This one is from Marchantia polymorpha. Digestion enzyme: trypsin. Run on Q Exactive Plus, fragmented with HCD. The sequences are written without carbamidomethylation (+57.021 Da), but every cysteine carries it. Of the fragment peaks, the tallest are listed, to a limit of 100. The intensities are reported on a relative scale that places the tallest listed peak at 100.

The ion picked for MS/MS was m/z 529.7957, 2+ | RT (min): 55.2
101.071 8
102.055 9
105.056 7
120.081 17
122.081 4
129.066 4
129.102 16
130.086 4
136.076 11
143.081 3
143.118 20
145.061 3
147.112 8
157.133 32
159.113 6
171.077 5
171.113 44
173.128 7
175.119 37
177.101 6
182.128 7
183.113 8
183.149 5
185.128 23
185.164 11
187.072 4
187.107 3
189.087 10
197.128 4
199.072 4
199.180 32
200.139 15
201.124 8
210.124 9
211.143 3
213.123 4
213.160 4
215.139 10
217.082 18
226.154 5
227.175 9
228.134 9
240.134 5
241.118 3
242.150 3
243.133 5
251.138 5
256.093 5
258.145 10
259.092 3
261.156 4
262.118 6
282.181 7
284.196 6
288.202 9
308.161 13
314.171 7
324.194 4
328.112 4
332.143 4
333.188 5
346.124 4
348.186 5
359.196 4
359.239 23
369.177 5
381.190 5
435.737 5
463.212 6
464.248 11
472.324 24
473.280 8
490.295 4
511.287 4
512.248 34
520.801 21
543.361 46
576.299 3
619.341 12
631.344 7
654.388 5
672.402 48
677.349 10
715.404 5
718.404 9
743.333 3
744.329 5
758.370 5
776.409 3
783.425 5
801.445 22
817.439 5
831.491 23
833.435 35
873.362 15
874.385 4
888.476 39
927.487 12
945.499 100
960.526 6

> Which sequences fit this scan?
IGSEEALALR (confidence 99%)

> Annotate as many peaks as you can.
- 175.119: y1
- 288.202: y2
- 359.239: y3
- 472.324: y4
- 543.361: y5
- 672.402: y6
- 801.445: y7
- 888.476: y8
- 945.499: y9
- 171.113: b2
- 258.145: b3
- 654.388: y6-H2O
- 435.737: y8-H2O++
- 927.487: y9-H2O
- 464.248: y9-H2O++
- 240.134: b3-H2O
- 369.177: b4-H2O
- 143.118: a2
- 145.061: int GS
- 157.133: int AL-CO
- 185.128: int AL
- 189.087: int SE-CO
- 199.072: int SE-H2O
- 217.082: int SE
- 259.092: int EE
- 314.171: int EAL
- 328.112: int SEE-H2O
- 346.124: int SEE
- 102.055: imm(E)

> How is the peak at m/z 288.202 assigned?
What appears at m/z 288.202 is y2, namely the last 2 residues (LR), charge 1+.

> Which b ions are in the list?
b2 and b3.

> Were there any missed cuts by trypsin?
There are none.